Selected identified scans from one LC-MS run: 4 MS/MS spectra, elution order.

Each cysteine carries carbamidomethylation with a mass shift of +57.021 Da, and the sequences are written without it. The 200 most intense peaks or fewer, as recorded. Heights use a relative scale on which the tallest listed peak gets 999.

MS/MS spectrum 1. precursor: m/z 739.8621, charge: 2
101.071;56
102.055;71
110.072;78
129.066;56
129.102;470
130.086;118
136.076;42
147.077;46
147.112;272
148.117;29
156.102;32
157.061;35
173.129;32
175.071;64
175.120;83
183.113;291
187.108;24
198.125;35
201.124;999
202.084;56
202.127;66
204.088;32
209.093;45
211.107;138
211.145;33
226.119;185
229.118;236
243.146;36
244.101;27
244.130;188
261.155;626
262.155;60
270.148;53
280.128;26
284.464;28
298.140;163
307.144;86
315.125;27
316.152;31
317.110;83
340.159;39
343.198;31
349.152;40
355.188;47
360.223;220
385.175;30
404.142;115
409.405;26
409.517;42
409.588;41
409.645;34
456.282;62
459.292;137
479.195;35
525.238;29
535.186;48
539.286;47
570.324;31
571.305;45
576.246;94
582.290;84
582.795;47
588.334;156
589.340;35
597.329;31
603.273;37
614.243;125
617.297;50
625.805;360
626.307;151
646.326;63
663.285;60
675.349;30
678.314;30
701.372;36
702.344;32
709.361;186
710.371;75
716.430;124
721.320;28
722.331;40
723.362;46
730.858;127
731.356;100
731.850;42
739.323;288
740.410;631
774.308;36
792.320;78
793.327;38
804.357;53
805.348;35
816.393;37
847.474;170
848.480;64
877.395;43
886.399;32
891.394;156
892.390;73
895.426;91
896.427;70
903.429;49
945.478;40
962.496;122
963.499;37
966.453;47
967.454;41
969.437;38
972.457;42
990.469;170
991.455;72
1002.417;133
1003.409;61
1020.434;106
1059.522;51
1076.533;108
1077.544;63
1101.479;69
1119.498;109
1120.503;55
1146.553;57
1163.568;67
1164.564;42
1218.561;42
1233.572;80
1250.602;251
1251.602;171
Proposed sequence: EVSSNDMKEVVNK
Est. probability: 99%
Alternatives: none
Mass error: +0.9 ppm
Backbone bonds with an ion: 11 of 12
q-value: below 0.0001
Identified fragments:
201.124: a2
261.155: y2
129.102: y1-H2O
625.805: y11++
147.112: y1
1250.602: y11
229.118: b2
360.223: y3
244.130: y2-NH3
1251.602: y11 13C
847.474: y7
298.140: b3-H2O
891.394: b8
588.334: y5
626.307: y11++ 13C
211.107: b2-H2O
459.292: y4
1002.417: b9-H2O
730.858: parent-H2O++
614.243: b6-H2O
716.430: y6
962.496: y8
130.086: y1-NH3
404.142: internal SSND
1119.498: b10
1076.533: y9
1020.434: b9
731.356: parent-H2O++ 13C
582.290: y10++
317.110: internal SND
1233.572: y11-NH3
892.390: b8 13C
102.055: a1
1101.479: b10-H2O
1163.568: y10
202.127: a2 13C
848.480: y7 13C
175.071: internal SS
1077.544: y9 13C
456.282: internal KEVV
1146.553: y10-NH3
202.084: internal SN
1120.503: b10 13C
1059.522: y9-NH3
617.297: y11-NH3++
582.795: y10++ 13C
147.077: internal SS-CO
571.305: y5-NH3
1164.564: y10 13C
1218.561: b11
945.478: y8-NH3
963.499: y8 13C
243.146: y2-H2O
589.340: y5 13C
157.061: internal SS-H2O
570.324: y5-H2O
343.198: y3-NH3
316.152: b3
385.175: b4-H2O
148.117: y1 13C
187.108: internal VS

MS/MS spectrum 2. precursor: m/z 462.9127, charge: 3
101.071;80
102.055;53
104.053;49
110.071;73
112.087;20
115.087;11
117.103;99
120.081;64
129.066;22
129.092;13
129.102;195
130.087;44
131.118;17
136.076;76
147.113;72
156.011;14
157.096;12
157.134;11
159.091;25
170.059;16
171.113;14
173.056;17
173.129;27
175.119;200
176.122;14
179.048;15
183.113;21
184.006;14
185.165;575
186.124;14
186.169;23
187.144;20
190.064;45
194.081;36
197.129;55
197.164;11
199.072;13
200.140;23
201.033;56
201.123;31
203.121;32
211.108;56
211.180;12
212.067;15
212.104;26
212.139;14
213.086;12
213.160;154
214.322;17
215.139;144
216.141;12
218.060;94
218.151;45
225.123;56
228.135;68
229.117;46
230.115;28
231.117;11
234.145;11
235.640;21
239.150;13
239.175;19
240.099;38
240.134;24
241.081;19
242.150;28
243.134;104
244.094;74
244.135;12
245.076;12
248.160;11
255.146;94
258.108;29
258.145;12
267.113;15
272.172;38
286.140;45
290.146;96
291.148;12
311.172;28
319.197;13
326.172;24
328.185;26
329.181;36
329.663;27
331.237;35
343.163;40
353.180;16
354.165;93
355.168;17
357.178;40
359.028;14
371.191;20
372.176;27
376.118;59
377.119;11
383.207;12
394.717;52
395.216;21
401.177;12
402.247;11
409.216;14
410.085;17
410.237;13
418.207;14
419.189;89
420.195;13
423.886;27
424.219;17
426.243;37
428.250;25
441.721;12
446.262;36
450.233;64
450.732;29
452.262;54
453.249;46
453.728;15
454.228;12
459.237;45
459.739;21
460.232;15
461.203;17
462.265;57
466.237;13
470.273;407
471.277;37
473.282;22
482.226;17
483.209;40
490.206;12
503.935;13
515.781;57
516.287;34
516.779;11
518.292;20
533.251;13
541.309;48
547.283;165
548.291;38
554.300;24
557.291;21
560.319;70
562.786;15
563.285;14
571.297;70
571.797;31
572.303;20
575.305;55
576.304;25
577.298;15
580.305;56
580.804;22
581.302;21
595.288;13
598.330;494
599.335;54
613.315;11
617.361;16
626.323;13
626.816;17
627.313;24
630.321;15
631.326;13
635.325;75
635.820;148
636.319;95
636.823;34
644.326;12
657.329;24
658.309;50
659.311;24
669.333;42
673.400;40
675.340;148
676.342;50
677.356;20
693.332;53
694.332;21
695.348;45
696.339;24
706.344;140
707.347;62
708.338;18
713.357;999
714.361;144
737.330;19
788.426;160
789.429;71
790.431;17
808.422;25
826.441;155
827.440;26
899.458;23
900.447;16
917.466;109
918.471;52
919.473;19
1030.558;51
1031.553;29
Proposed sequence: VQELELQKEDR
Est. probability: 99%
Alternatives: none
Mass error: +0.9 ppm
Backbone bonds with an ion: 10 of 10
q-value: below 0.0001
Identified fragments:
175.119: y1
547.283: y4
788.426: y6
635.820: y10-NH3++
675.340: y5
917.466: y7
290.146: y2
636.319: y10-NH3++ 13C
354.165: internal ELE-H2O
419.189: y3
101.071: imm Q
635.325: y10-H2O++
789.429: y6 13C
571.297: y9-H2O++
228.135: b2
450.233: y7-H2O++
515.781: y8++
211.108: b2-NH3
580.305: y9++
102.055: imm E
394.717: y6++
918.471: y7 13C
1030.558: y8
658.309: y5-NH3
676.342: y5 13C
459.237: y7++
357.178: b3
548.291: y4 13C
329.181: a3
516.287: y8++ 13C
636.823: y10-NH3++ 13C2
571.797: y9-H2O++ 13C
1031.553: y8 13C
450.732: y7-H2O++ 13C
329.663: y5-NH3++
372.176: internal ELE
659.311: y5-NH3 13C
657.329: y5-H2O
200.140: a2
899.458: y7-H2O
580.804: y9++ 13C
459.739: y7++ 13C
581.302: y9++ 13C2
395.216: y6++ 13C
112.087: imm R-NH3
572.303: y9-H2O++ 13C2
371.191: internal QEL
919.473: y7 13C2
790.431: y6 13C2
355.168: internal ELE-H2O 13C
353.180: internal QEL-H2O
900.447: y7-NH3
176.122: y1 13C
420.195: y3 13C
291.148: y2 13C
644.326: y10++
401.177: y3-H2O

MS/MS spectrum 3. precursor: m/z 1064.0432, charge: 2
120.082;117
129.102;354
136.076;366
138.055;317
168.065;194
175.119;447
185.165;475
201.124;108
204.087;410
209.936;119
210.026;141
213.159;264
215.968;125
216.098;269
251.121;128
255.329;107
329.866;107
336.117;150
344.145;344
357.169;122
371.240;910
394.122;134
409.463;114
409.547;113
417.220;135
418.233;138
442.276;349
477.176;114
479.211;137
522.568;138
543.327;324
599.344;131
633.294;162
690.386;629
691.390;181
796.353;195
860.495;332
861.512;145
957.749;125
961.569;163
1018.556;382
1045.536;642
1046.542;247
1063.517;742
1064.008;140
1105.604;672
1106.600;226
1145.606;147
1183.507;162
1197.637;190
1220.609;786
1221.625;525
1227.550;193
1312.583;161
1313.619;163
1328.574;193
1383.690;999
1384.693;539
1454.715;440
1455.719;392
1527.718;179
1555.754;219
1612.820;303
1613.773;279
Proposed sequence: VITNSGTAYDSGTGIFTAPVR
Est. probability: 99%
Alternatives: none
Mass error: +3.5 ppm
Backbone bonds with an ion: 14 of 20
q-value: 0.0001
Identified fragments:
1383.690: y13
371.240: y3
1220.609: y12
1105.604: y11
690.386: y6
1384.693: y13 13C
185.165: a2
175.119: y1
1454.715: y14
1455.719: y14 13C
1018.556: y10
136.076: imm Y
442.276: y4
860.495: y8
543.327: y5
1612.820: y16
216.098: internal TN
213.159: b2
1106.600: y11 13C
1555.754: y15
691.390: y6 13C
120.082: imm F

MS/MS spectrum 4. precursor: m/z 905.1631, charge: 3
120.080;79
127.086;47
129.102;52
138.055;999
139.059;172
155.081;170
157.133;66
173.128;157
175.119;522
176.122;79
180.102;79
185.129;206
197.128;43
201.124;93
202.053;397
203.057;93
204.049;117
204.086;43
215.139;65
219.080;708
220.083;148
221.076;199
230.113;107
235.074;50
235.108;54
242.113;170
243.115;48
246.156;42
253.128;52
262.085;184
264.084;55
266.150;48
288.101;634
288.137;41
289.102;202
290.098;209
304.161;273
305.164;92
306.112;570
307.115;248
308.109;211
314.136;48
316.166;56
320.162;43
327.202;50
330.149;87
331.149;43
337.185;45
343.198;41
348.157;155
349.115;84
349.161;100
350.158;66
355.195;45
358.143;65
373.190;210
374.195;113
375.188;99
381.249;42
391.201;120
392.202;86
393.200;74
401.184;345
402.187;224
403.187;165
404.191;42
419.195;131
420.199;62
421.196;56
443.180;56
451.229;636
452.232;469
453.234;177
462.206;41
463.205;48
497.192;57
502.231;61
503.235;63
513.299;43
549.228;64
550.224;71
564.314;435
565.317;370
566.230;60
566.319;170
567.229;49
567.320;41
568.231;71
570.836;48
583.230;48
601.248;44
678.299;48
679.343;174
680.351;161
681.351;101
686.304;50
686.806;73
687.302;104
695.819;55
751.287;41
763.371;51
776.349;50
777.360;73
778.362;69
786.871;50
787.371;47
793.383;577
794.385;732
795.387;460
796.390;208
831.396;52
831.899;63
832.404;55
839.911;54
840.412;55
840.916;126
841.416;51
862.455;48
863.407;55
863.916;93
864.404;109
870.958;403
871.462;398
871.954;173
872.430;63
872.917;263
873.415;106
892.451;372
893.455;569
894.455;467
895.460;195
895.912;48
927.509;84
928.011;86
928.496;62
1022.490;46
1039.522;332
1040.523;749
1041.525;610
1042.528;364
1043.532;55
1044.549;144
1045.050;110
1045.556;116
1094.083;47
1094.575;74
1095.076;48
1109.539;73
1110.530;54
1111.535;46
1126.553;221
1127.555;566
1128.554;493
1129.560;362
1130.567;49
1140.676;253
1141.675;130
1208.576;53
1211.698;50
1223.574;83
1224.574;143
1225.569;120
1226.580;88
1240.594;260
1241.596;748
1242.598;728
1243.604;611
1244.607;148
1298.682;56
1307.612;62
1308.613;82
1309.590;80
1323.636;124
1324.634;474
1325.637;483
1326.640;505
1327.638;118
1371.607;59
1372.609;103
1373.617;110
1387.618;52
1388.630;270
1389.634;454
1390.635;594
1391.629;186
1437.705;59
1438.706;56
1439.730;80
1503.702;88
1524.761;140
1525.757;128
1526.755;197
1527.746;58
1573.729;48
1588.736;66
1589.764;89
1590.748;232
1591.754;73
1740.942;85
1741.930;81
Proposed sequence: IALTQVSFLPTDESAPSKQELLVAR
Est. probability: 90%
Alternatives: none
Mass error: -0.9 ppm
Backbone bonds with an ion: 9 of 24
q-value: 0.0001
Identified fragments:
175.119: y1
870.958: y16++
871.462: y16++ 13C
1140.676: y10
185.129: b2
1044.549: y19++
1141.675: y10 13C
1045.556: y19++ 13C2
1045.050: y19++ 13C
928.011: y17++ 13C
927.509: y17++
120.080: imm F
176.122: y1 13C
157.133: a2
1211.698: y11
862.455: y16-NH3++
570.836: y10++
1094.083: y20++
246.156: y2
381.249: b4-H2O

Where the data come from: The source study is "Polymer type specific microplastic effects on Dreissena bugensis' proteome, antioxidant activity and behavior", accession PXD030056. Organism: Dreissena rostriformis bugensis. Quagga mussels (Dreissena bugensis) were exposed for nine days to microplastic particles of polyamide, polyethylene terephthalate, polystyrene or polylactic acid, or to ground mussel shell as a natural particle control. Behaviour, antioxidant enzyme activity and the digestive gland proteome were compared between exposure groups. Proteins were digested with trypsin. The peptides were measured on Q Exactive HF-X.